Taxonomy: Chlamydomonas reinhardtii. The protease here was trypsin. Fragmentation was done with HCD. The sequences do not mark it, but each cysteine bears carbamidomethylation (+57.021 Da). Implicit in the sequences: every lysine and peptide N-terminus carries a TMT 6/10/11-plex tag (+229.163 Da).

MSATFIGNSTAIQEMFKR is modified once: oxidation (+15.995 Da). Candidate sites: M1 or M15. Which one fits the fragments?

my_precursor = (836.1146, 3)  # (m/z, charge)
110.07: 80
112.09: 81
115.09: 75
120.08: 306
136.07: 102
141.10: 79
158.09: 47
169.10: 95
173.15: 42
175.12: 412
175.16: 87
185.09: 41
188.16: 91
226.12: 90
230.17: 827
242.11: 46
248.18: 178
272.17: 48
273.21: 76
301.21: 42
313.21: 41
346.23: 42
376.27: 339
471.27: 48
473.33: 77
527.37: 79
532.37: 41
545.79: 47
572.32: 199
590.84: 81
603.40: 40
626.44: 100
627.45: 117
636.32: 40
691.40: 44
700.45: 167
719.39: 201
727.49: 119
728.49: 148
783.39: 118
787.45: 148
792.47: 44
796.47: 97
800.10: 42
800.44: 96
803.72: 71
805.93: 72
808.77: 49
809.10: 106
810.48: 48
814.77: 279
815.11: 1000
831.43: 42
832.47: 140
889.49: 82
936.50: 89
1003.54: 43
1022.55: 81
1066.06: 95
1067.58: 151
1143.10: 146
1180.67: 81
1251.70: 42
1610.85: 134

It is M1, and not M15, that fits b5+ at 783.39, y6+ at 1067.58 and y12+ at 1610.85. Result: site M1, M[+15.9949]SATFIGNSTAIQEMFKR.

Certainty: high
Annotated peaks: y1+ = 175.12 | y4+ = 810.48 | y6+ = 1067.58 | y7+ = 1180.67 | y7++ = 590.84 | y8+ = 1251.70 | y12+ = 1610.85 | y12++ = 805.93 | b4+ = 636.32 | b5+ = 783.39 | y1-NH3+ = 158.09 | y4-H2O+ = 792.47 | b3-CH4SO+ = 471.27 | b4-CH4SO+ = 572.32 | b5-CH4SO+ = 719.39 | b6-CH4SO+ = 832.47 | b7-CH4SO+ = 889.49 | b8-CH4SO+ = 1003.54 | precursor-CH4SO+++ = 814.77 | imm. R-NH3 = 112.09 | imm. F = 120.08 | cleaved tag = 230.17